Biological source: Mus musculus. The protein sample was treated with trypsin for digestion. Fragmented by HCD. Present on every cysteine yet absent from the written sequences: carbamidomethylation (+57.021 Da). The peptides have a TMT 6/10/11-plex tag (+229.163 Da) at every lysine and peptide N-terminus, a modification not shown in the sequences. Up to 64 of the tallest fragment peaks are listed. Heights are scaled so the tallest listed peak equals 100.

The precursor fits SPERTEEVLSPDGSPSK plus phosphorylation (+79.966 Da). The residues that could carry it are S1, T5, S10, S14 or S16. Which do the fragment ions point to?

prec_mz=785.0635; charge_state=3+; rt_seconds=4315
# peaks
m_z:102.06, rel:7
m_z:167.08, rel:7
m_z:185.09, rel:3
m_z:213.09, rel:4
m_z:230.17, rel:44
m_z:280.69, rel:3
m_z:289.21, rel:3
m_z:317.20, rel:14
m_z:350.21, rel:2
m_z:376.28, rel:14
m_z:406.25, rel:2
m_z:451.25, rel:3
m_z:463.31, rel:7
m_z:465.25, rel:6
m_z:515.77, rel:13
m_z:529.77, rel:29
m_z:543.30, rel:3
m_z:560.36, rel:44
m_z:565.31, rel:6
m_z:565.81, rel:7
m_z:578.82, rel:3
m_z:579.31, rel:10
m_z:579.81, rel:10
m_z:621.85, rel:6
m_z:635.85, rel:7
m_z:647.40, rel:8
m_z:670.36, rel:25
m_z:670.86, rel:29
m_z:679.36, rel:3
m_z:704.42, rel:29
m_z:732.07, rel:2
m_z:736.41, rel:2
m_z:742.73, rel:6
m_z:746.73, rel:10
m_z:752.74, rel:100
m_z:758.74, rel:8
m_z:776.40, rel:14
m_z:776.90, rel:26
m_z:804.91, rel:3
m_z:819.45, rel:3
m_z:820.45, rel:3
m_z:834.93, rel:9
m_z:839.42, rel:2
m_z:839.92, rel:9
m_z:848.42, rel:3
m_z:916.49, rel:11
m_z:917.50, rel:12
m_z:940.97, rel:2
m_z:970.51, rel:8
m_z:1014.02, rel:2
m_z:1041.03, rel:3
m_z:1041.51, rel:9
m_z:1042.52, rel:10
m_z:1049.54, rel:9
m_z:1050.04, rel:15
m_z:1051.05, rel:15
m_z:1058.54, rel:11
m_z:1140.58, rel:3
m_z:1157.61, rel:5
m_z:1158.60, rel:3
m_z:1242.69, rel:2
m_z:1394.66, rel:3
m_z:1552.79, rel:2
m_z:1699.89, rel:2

y_4 at 647.40, y_5 at 704.42 and y_7 at 916.49 can be matched with the modification on S10, but not with it on S14. S10 fits b_7^2 at 529.77, b_8^2 at 579.31 and b_7 at 1058.54; the alternative, T5, fails to. Modification at S10 explains y_3 at 560.36, y_5 at 704.42 and y_7 at 916.49; modification at S16 does not. So it is S10: SPERTEEVLS[+79.9663]PDGSPSK.

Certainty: very strong, 99%
Interpreted peaks:
230.17 → cleaved tag
560.36 → y_3
704.42 → y_5
670.86 → b_10-98^2 iso1
529.77 → b_7^2
670.36 → b_10-98^2
376.28 → y_1
317.20 → b_1
776.40 → b_12-98^2
917.50 → y_7 iso1
1058.54 → b_7
916.49 → y_7
1042.52 → b_7-17 iso1
579.81 → b_8^2 iso1
579.31 → b_8^2
1041.51 → b_7-17
647.40 → y_4
102.06 → imm E
463.31 → y_2
635.85 → b_9^2
465.25 → b_6^2
1157.61 → b_8
280.69 → y_3^2
804.91 → b_13-98^2
819.45 → y_6
289.21 → a_1
1140.58 → b_8-17
543.30 → b_3
848.42 → b_14-98^2
350.21 → b_4^2